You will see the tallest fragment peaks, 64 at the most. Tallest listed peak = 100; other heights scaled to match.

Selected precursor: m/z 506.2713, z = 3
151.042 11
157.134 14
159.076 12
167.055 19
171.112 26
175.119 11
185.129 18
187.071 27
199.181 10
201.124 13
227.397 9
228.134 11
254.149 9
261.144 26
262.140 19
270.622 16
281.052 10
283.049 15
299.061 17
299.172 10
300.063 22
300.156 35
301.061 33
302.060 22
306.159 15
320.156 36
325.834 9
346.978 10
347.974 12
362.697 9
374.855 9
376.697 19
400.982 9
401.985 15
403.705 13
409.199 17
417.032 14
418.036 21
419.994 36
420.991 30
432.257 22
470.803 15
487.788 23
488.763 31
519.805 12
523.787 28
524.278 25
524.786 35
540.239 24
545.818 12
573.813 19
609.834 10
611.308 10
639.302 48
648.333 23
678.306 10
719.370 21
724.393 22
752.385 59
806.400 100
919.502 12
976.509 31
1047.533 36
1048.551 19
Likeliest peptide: ADLAVAGISATDERK
Confidence: 99%
Alternatives: none close
Mods: none | Calculated monoisotopic mass: 1515.7893 Da | Precursor mass error: +1.8 ppm | Backbone bonds with an ion: 10 of 14 | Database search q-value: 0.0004 | Protein match: Amino acid ABC transporter, amino acid-binding protein (SPD_1226, A0A0H2ZQB5) | Species: Streptococcus pneumoniae
Assignments:
| m/z | ion |
|---|---|
| 806.400 | y7 |
| 1047.533 | y10 |
| 300.156 | b3 |
| 976.509 | y9 |
| 488.763 | y9++ |
| 187.071 | b2 |
| 524.278 | y10++ |
| 648.333 | y5 |
| 432.257 | y3 |
| 719.370 | y6 |
| 573.813 | y11++ |
| 403.705 | y7++ |
| 159.076 | a2 |
| 919.502 | y8 |
| 228.134 | internal-VAG |
| 299.172 | internal-AVAG |

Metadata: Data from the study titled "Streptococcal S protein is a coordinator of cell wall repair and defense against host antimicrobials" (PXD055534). Organism of origin: Streptococcus pneumoniae D39. Sample details: strain: D39; material: cell lysate; medium: C+Y medium; time: exponential phase (OD600 0.2); extract: GFP-Trap pull-down. Enzymatic digestion was performed using trypsin. Recorded on Orbitrap Exploris 480.